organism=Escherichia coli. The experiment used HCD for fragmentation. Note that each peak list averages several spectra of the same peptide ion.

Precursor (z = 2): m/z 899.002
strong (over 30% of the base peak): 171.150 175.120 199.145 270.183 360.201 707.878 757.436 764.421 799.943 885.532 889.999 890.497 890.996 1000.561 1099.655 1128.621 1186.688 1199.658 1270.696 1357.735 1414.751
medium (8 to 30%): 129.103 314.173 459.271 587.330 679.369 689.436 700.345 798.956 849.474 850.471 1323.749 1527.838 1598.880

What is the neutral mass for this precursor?
Neutral mass = 2 × (m/z − 1.00728) = 1795.989 Da.

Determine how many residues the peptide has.
Its length is 18 residues.

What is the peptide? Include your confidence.
VVALGSAAQDKGLQVGQR, probability 0.99

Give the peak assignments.
- 175.120: y1
- 360.201: y3
- 459.271: y4
- 587.330: y5
- 757.436: y7
- 885.532: y8
- 1000.561: y9
- 1128.621: y10
- 1199.658: y11
- 1270.696: y12
- 1357.735: y13
- 679.369: y13 2+
- 1414.751: y14
- 707.878: y14 2+
- 1527.838: y15
- 764.421: y15 2+
- 1598.880: y16
- 799.943: y16 2+
- 849.474: y17 2+
- 199.145: b2
- 270.183: b3
- 171.150: a2
- 889.999: p-H2O 2+
- 890.497: p-NH3 2+
- 890.996: p-NH3 2+ 13C